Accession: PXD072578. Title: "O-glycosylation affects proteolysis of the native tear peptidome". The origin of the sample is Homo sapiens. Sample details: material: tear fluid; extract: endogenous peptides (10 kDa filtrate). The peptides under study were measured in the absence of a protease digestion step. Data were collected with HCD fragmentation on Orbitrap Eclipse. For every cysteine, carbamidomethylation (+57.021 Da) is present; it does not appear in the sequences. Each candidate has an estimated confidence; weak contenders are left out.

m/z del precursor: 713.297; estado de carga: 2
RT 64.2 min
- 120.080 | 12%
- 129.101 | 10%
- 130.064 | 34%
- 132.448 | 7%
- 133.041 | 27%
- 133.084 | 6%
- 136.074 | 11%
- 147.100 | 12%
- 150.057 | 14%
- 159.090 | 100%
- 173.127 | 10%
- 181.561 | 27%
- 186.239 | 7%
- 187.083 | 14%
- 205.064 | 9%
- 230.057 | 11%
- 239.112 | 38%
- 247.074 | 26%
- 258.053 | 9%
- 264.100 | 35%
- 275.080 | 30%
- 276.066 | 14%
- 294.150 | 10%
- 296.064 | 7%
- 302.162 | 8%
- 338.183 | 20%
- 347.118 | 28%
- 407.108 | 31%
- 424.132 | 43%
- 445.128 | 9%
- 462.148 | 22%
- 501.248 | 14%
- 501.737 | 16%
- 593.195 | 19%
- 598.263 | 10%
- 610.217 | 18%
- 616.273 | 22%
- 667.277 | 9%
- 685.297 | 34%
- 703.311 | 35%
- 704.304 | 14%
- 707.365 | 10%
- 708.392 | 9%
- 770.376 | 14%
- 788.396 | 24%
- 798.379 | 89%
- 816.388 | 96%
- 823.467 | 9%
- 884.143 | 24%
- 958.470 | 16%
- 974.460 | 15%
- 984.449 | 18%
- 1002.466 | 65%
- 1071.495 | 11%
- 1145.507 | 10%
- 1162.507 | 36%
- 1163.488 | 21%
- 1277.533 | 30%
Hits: {"HTVYDSIWCNM": "very strong"}
Chemical formula: C62H88N16O19S2
Theoretical neutral mass: 1424.5853 Da
Share of listed intensity explained: 69%
Bond coverage: 9 of 10
Precursor neutral mass: 1424.579 Da
Fragment assignments:
150.057: y1 +M
264.100: y2 +N
424.132: y3 +C
610.217: y4 +W
239.112: b2 +HT
338.183: b3 +V
501.248: b4 +Y
616.273: b5 +D
703.311: b6 +S
816.388: b7 +I
1002.466: b8 +W
501.737: b8++
1162.507: b9 +C
247.074: y2-NH3
407.108: y3-NH3
593.195: y4-NH3
598.263: b5-H2O
685.297: b6-H2O
798.379: b7-H2O
984.449: b8-H2O
788.396: a7
704.304: parent-H2O++
275.080: int. CN
347.118: int. WC
133.041: C(cam) immonium
136.074: Y immonium
159.090: W immonium